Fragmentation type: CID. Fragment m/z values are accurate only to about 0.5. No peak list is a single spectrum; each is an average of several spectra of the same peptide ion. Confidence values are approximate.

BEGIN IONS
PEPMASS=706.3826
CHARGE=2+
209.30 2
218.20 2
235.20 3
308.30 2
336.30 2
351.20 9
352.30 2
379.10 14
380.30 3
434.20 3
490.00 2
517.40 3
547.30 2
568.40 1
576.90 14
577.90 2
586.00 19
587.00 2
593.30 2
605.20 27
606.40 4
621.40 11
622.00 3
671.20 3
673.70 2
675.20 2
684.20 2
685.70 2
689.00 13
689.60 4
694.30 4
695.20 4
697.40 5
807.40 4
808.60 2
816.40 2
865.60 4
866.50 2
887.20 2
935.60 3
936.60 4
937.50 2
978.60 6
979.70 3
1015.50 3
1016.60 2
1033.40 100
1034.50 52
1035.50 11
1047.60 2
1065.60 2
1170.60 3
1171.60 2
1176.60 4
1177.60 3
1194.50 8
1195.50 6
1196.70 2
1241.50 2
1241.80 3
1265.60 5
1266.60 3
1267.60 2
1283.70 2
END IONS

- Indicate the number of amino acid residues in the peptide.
  Peptide length = 13 residues.

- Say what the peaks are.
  {"218.20": "y2", "351.20": "a4", "379.10": "b4", "380.30": "b4 M+1", "434.20": "y4", "517.40": "y9^2", "547.30": "y5", "576.90": "y10-18^2", "586.00": "y10^2", "605.20": "b6", "621.40": "y11^2", "694.30": "y6", "697.40": "parent-18^2", "807.40": "y7", "808.60": "y7 M+1", "978.60": "b9", "979.70": "b9 M+1", "1015.50": "y9-18", "1016.60": "y9-18 M+1", "1033.40": "y9", "1034.50": "y9 M+1", "1170.60": "y10", "1171.60": "y10 M+1", "1176.60": "b11-18", "1177.60": "b11-18 M+1", "1194.50": "b11", "1195.50": "b11 M+1", "1241.50": "y11", "1265.60": "b12", "1266.60": "b12 M+1"}

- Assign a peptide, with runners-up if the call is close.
  AVAHPELFLSEAK (confidence 99%)